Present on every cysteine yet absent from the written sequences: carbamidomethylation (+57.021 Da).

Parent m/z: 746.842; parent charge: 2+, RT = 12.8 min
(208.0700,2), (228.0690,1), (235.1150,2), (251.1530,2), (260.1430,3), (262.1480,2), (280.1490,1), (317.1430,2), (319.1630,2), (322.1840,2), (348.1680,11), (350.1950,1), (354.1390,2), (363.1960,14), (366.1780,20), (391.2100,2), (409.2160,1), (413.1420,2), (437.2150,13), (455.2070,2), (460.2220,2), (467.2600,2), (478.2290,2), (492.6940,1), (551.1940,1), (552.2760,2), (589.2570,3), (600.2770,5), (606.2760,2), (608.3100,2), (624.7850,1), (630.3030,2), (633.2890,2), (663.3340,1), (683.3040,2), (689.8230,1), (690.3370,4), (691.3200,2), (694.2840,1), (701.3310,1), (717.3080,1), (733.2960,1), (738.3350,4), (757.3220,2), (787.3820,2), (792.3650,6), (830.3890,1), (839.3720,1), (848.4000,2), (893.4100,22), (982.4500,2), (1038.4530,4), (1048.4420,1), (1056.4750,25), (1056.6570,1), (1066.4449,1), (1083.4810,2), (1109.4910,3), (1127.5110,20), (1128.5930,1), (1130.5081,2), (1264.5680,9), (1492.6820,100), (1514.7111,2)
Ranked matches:
* DLHAYTWQDTSR, 0.99
PTMs: none
Explained intensity: 78%
Protein: ABC-type transport system periplasmicsubstrate-binding protein (Probable substrate phosphate) (yqgG, Q9HML5)
Species: Halobacterium salinarum
Residues the ladder does not order: D1-L2, S11-R12
Peaks accounted for:
(208.0700,2) "unknown", (228.0690,1) "unknown", (235.1150,2) "unknown", (251.1530,2) "unknown", (260.1430,3) "unknown", (262.1480,2) "y2", (280.1490,1) "unknown", (317.1430,2) "unknown", (319.1630,2) "unknown", (322.1840,2) "unknown", (348.1680,11) "b3-H2O", (350.1950,1) "unknown", (354.1390,2) "unknown", (363.1960,14) "y3", (366.1780,20) "b3", (391.2100,2) "unknown", (409.2160,1) "a4", (413.1420,2) "unknown", (437.2150,13) "b4", (455.2070,2) "unknown", (460.2220,2) "y4-H2O", (467.2600,2) "unknown", (478.2290,2) "y4", (492.6940,1) "unknown", (551.1940,1) "unknown", (552.2760,2) "unknown", (589.2570,3) "y5-NH3", (600.2770,5) "b5", (606.2760,2) "y5", (608.3100,2) "unknown", (624.7850,1) "unknown", (630.3030,2) "unknown", (633.2890,2) "unknown", (663.3340,1) "unknown", (683.3040,2) "unknown", (689.8230,1) "unknown", (690.3370,4) "unknown", (691.3200,2) "unknown", (694.2840,1) "unknown", (701.3310,1) "b6", (717.3080,1) "unknown", (733.2960,1) "unknown", (738.3350,4) "prec-NH3^2", (757.3220,2) "unknown", (787.3820,2) "unknown", (792.3650,6) "y6", (830.3890,1) "unknown", (839.3720,1) "unknown", (848.4000,2) "unknown", (893.4100,22) "y7", (982.4500,2) "unknown", (1038.4530,4) "y8-H2O", (1048.4420,1) "unknown", (1056.4750,25) "y8", (1056.6570,1) "unknown", (1066.4449,1) "unknown", (1083.4810,2) "unknown", (1109.4910,3) "y9-H2O", (1127.5110,20) "y9", (1128.5930,1) "unknown", (1130.5081,2) "unknown", (1264.5680,9) "y10", (1492.6820,100) "prec", (1514.7111,2) "unknown"

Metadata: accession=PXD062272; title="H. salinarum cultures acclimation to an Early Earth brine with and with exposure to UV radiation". Source species: Halobacterium salinarum NRC-1. Conditions of this sample: strain: NRC-1; material: cell envelope extract; extract: cell envelope proteins, tryptic digest. Enzymatic digestion was performed using trypsin. Acquisition instrument: maXis.